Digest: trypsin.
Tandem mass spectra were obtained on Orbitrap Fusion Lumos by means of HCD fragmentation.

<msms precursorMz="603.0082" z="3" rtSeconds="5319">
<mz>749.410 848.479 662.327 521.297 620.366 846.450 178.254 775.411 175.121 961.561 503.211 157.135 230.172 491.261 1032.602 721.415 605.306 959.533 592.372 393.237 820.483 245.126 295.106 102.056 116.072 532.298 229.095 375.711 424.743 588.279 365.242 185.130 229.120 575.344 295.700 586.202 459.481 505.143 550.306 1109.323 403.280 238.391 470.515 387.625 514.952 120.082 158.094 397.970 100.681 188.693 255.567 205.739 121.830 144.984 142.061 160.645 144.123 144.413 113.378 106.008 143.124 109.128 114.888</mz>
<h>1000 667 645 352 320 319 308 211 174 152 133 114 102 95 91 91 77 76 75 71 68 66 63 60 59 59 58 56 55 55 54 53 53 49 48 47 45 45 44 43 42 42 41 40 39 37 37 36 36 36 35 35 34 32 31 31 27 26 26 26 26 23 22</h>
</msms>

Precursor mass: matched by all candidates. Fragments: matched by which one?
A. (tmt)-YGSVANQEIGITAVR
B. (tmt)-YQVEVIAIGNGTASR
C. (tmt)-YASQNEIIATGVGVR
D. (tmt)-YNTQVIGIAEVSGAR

Which one? B, (tmt)-YQVEVIAIGNGTASR. How many b and y ions match? 2 for A, 14 for B, 2 for C and 2 for D.

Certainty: 99%
Peak annotations:
y1 175.121
y5 491.261
y6 605.306
y7 662.327
y8 775.411
y9 846.450
y10 959.533
b1 393.237
b2 521.297
b3 620.366
b4 749.410
b5 848.479
b6 961.561
b7 1032.602
y1-NH3 158.094
y2-NH3 245.126
y6-NH3 588.279
a1 365.242
a3 592.372
a4 721.415
a5 820.483
int(IA-CO) 157.135
int(IA) 185.130
int(GNG) 229.095
int(VE) 229.120
E immonium 102.056
intact tag 230.172